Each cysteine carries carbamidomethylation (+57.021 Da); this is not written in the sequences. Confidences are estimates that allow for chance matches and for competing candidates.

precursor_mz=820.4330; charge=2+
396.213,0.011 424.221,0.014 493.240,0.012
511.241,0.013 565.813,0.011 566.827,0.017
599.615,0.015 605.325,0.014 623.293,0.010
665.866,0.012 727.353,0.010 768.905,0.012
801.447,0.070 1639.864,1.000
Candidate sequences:
1) [Gln->pyro-Glu]-QAAGLSEAKPVSTIER, 0.90
Molecular formula: C70H118N20O25 | Calculated mass: 1638.8577 Da | Mass error: -3.8 ppm | Protein match: GumN superfamily protein (CCNA_03815, A0A0H3CEF6) | Organism: Caulobacter vibrioides | Observed mass: 1638.851 Da | Order not fixed by the main ion series: Q1-L5, E7-K9, P10-V11, S12-R16
Marked peaks:
396.213,0.011 [none] 424.221,0.014 [b5] 493.240,0.012 [b6-H2O]
511.241,0.013 [b6] 565.813,0.011 [none] 566.827,0.017 [none]
599.615,0.015 [none] 605.325,0.014 [y5] 623.293,0.010 [none]
665.866,0.012 [none] 727.353,0.010 [none] 768.905,0.012 [none]
801.447,0.070 [y7] 1639.864,1.000 [p]

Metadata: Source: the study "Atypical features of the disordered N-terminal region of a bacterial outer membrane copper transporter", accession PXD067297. The sample originates from Caulobacter vibrioides NA1000. The sample: strain: NA1000; medium: PYE. enzyme=trypsin. The measurements were made on timsTOF Pro.